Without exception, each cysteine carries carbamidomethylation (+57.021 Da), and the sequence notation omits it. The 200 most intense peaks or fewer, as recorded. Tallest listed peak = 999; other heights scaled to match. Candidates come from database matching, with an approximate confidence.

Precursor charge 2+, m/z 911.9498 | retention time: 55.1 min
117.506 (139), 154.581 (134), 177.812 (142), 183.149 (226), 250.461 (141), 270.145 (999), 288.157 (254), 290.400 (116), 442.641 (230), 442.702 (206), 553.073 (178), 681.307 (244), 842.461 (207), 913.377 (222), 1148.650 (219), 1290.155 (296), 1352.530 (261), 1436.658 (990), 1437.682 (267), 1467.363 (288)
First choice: SSLVPLTNGCICCTLK
Match probability: 60%
Observed mass: 1821.885 Da
Explained peaks: 270.145 b3-H2O | 1436.658 y12 | 288.157 b3 | 681.307 y5

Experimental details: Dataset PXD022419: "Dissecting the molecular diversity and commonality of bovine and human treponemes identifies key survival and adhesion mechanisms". Sample conditions: material: cell pellet. The digest was prepared with trypsin. Acquisition instrument: Q Exactive.